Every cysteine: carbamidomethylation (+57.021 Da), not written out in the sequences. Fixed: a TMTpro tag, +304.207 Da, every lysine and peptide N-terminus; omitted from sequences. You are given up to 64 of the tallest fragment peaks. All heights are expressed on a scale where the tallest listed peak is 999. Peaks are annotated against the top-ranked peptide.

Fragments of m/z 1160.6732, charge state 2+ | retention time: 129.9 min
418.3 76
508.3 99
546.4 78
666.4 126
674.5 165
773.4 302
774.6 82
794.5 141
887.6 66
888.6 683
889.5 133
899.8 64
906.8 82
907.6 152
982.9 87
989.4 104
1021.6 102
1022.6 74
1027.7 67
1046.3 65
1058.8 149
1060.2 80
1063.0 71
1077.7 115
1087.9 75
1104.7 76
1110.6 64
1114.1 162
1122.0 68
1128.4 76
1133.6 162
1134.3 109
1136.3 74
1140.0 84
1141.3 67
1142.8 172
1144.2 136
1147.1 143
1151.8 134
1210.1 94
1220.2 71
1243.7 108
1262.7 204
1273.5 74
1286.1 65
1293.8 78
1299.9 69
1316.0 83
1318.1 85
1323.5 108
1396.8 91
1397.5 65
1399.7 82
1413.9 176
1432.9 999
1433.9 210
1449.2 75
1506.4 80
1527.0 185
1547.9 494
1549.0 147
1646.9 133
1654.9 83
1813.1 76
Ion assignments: 418.3 b1, 508.3 y2, 546.4 b2, 666.4 y4, 674.5 b3, 773.4 b4, 774.6 b4 iso1, 794.5 y5, 888.6 b5, 889.5 b5 iso1, 907.6 y6, 1058.8 b7, 1077.7 y8, 1151.8 precursor-18^2, 1243.7 b9, 1262.7 y10, 1396.8 b11-17, 1413.9 b11, 1432.9 y12, 1433.9 y12 iso1, 1527.0 b12, 1547.9 y13, 1549.0 y13 iso1, 1646.9 y14, 1654.9 b13, 1813.1 b15
Top candidate: LQQVN[Deamidated]GLGQGLIQSAGK, probability 98%
PTMs: deamidation on N5; Molecular formula: C89[13C]14H176N24[15N]4O31; Precursor mass error: -3.8 ppm; Matched intensity: 61%; Protein match: Microtubule-actin cross-linking factor 1, isoforms 6/7 (MACF1, O94854); Species: Homo sapiens; Observed mass: 2319.332 Da; Residues whose order the peaks leave open: G6-L7, G8-Q9, G10-L11, S14-A15, G16-K17

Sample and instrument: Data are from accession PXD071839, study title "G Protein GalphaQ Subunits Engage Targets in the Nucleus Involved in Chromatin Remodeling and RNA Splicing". The sample material stems from Homo sapiens. Experimental condition: strain: HEK293A; material: cells; extract: streptavidin pulldown of biotinylated proteins; multiplexed conditions: Galphaq(Q209L)-TurboID, Galphaq(wild type)-TurboID, TurboID-CaaX control. Protease used: trypsin. Which instrument and fragmentation? Orbitrap Fusion and CID. MS2 resolution: low (0.5 m/z tolerance).